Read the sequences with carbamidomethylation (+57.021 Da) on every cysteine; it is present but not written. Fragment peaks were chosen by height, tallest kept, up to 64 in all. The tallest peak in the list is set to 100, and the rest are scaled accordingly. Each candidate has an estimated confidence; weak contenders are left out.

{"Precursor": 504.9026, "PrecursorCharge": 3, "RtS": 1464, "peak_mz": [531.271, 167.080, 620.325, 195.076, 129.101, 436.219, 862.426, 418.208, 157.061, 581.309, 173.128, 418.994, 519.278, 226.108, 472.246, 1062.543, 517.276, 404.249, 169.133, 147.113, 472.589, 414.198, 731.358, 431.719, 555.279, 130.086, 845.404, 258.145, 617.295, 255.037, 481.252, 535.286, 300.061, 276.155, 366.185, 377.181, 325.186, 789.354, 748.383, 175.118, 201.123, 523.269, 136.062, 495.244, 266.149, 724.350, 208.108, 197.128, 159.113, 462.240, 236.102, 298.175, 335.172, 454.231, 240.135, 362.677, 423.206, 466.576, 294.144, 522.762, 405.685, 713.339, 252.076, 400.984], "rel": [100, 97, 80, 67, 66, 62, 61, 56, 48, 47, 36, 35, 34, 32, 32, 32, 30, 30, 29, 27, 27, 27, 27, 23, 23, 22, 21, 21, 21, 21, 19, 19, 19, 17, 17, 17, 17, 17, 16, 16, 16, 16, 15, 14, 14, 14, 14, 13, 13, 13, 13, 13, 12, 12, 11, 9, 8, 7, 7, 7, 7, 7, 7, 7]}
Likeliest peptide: SS(ph)PVTVNQTDKEK
Assignment confidence: medium
Other possibilities: S(ph)SPVTVNQTDKEK (very low)
Too few site-determining ions to place the modification firmly.
Taxon: Homo sapiens | Neutral mass: 1511.686 Da
Fragment ions under the best match: y1-H2O (129.101), y1-NH3 (130.086), y1 (147.113), b2-H3PO4 (157.061), b2 (255.037), y2-H2O (258.145), y2 (276.155), internal PVT (298.175), y6-NH3^2 (366.185), y3 (404.249), y7-NH3^2 (423.206), y7^2 (431.719), b5-H3PO4 (454.231), parent-H3PO4^3 (472.246), y8^2 (481.252), y4 (519.278), y10^2 (581.309), y5 (620.325), y12^2 (713.339), y6-NH3 (731.358), y6 (748.383), y7-NH3 (845.404), y7 (862.426), y9 (1062.543)

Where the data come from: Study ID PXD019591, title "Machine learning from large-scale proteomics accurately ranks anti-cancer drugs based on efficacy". Sample organism: Homo sapiens. Conditions of this sample: material: cancer cell line. The proteins underwent trypsin digestion. The experiment used Q Exactive Plus as its mass spectrometer.